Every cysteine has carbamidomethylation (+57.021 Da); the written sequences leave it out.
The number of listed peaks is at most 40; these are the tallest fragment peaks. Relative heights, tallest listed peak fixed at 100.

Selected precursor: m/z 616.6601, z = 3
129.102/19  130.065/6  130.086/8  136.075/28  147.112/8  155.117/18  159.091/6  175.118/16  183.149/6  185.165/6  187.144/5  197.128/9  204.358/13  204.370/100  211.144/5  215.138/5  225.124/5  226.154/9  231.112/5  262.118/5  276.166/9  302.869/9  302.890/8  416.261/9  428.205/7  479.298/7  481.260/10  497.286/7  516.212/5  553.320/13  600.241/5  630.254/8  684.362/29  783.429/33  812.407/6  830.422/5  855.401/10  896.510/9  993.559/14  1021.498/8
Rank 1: [+26.0157]-KAPGVM[+15.9949]DNPLVMHQLR 80% or [+26.0157]-KAP[+15.9949]GVMDNPLVMHQLR 5%
Too few site-determining ions to place the modification firmly.
From protein: Myosin-6 (Myh6, Q02566)
Ions assigned for the first candidate:
b1 155.117
y1 175.118
b2 226.154
y3 416.261
b8^2+ 428.205
b5 479.298
internal-LVMH 481.260
y8^2+ 497.286
internal-PGVM[+15.9949]D 516.212
y4 553.320
internal-PGVM[+15.9949]DN 630.254
y5 684.362
y6 783.429
b8 855.401
y7 896.510
y8 993.559

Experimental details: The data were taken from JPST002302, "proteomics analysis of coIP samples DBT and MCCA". organism=Mus musculus. Conditions of this sample: treatment: anti-MCCA antibody pull-down. Protease for the digest: trypsin. For these measurements the instrument was Q Exactive and fragmentation was done by HCD.